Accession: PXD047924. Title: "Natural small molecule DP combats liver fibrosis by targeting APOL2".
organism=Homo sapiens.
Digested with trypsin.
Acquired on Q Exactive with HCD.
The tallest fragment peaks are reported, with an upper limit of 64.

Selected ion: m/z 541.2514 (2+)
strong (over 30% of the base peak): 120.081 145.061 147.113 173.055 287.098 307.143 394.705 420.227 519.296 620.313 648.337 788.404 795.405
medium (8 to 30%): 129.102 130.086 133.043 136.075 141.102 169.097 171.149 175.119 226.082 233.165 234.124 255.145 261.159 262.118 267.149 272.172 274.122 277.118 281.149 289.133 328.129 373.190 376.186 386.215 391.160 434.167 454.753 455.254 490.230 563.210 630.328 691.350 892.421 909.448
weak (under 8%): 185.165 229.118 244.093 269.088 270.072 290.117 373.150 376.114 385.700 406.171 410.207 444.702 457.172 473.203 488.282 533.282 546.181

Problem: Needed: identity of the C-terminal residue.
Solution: K (lysine).

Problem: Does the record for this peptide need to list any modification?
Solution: Yes, carbamylation on the N-terminus and carbamidomethylation on C7.

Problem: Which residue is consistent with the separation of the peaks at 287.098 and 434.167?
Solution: The interval measures 147.069 and matches phenylalanine (F), residue mass 147.068.

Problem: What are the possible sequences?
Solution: (+43.01)-ENFEVLC(+57.02)K (90%)

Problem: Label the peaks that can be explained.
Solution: 147.11 = y1, 307.14 = y2, 420.23 = y3, 519.30 = y4, 648.34 = y5, 795.41 = y6, 909.45 = y7, 173.06 = b1, 287.10 = b2, 434.17 = b3, 563.21 = b4, 129.10 = y1-H2O, 130.09 = y1-NH3, 289.13 = y2-H2O, 290.12 = y2-NH3, 630.33 = y5-H2O, 892.42 = y7-NH3, 269.09 = b2-H2O, 270.07 = b2-NH3, 546.18 = b4-NH3, 145.06 = a1, 406.17 = a3, 229.12 = EV internal, 234.12 = NF-CO internal, 262.12 = NF internal, 274.12 = LC(+57.02) internal, 277.12 = FE internal, 373.15 = NFE-H2O internal, 373.19 = VLC(+57.02) internal, 376.19 = FEV internal, 391.16 = NFE internal, 490.23 = NFEV internal, 120.08 = imm. F, 133.04 = imm. C(cam)

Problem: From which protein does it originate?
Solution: Serotransferrin (TF, Q29443, Bos taurus), residues 583 to 590.

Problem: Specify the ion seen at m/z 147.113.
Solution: Peak m/z 147.113 -> y1: the last residue (K), charge 1+.